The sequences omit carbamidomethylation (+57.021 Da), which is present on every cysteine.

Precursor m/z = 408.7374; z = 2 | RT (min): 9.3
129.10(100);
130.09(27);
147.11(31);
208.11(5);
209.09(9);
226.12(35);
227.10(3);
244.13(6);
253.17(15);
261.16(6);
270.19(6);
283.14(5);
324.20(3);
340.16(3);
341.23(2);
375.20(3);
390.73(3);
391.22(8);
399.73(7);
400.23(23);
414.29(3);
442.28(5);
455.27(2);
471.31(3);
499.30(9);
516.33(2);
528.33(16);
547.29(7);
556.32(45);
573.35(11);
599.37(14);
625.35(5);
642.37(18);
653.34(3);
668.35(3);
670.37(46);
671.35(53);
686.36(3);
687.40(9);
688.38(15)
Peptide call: LRATGGNK - firm
PTMs: none; Elemental formula: C33H61N13O11; Precursor mass error: -1.3 ppm; Explained intensity: 68%; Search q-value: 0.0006; From protein: 40S ribosomal protein S14 (LOC113500782, A0A7E5WBC0); Neutral mass: 815.460 Da; Order not fixed by the main ion series: L1-R2
Fragment matches: 129.10 is y1-H2O | 130.09 is y1-NH3 | 147.11 is y1 | 244.13 is y2-NH3 | 253.17 is b2-NH3 | 261.16 is y2 | 270.19 is b2 | 324.20 is b3-NH3 | 341.23 is b3 | 375.20 is y4 | 399.73 is p-H2O++ | 400.23 is p-NH3++ | 414.29 is a4 | 442.28 is b4 | 471.31 is a5 | 499.30 is b5 | 528.33 is a6 | 547.29 is y6 | 556.32 is b6 | 642.37 is a7 | 653.34 is b7-NH3 | 670.37 is b7 | 686.36 is y7-NH3

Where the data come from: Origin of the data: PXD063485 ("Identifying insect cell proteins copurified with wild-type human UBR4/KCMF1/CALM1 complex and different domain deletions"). Sample species: Trichoplusia ni. Sample conditions: strain: High Five cells; material: purified recombinant human UBR4/KCMF1/CALM1 complex with copurified insect proteins; extract: HisTrap affinity and size-exclusion purification. Proteins were cut into peptides with trypsin. Setup: Orbitrap Exploris 480, HCD.